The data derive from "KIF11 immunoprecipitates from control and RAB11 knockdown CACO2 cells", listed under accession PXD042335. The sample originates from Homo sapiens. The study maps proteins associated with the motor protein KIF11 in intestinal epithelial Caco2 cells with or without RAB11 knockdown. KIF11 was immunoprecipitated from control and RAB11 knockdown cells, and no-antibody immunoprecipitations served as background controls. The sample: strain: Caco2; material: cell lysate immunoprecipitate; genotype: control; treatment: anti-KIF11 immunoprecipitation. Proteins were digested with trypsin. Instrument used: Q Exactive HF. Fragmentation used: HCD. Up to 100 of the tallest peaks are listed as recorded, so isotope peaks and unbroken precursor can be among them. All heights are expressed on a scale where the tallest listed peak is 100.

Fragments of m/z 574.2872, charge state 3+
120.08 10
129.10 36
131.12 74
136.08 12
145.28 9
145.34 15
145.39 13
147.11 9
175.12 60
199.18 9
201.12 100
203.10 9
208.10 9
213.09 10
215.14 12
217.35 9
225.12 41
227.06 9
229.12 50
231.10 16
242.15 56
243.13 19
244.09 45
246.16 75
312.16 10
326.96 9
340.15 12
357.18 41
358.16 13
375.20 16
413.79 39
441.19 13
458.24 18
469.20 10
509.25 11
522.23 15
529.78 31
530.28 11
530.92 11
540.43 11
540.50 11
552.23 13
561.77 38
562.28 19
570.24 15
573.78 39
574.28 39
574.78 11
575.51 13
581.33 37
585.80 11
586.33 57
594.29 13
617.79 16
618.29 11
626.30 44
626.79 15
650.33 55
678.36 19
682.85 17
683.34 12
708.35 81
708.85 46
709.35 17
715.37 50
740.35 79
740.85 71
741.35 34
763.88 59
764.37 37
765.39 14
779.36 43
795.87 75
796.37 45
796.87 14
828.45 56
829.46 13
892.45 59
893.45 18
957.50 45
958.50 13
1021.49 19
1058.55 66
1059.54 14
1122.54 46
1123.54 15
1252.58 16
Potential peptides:
* IQDLETELEKM[Oxidation]EAR	99%
Monoisotopic mass: 1719.8349 Da; Share of listed intensity explained: 59%; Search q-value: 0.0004; Protein match: Hyaluronan mediated motility receptor (HMMR, O75330); Order not shown by the fragments: I1-Q2
Explained peaks: {"175.12": "y1 +R", "246.16": "y2 +A", "375.20": "y3 +E", "522.23": "y4 +M[Oxidation]", "650.33": "y5 +K", "779.36": "y6 +E", "892.45": "y7 +L", "1021.49": "y8 +E", "1122.54": "y9 +T", "561.77": "y9++", "626.30": "y10++ +E", "682.85": "y11++ +L", "740.35": "y12++ +D", "242.15": "b2 +IQ", "357.18": "b3 +D", "458.24": "y4-CH4SO", "586.33": "y5-CH4SO", "715.37": "y6-CH4SO", "957.50": "y8-CH4SO", "1058.55": "y9-CH4SO", "529.78": "y9-CH4SO++", "594.29": "y10-CH4SO++", "617.79": "y10-NH3++", "708.35": "y12-CH4SO++", "795.87": "y13-NH3++", "225.12": "b2-NH3", "340.15": "b3-NH3", "574.28": "parent+++", "358.16": "internal-DLE", "530.28": "y9-CH4SO++ 13C", "562.28": "y9++ 13C", "618.29": "y10-NH3++ 13C", "626.79": "y10++ 13C", "683.34": "y11++ 13C", "708.85": "y12-CH4SO++ 13C", "709.35": "y12-CH4SO++ 13C2", "740.85": "y12++ 13C", "741.35": "y12++ 13C2", "893.45": "y7 13C", "958.50": "y8-CH4SO 13C", "1123.54": "y9 13C"}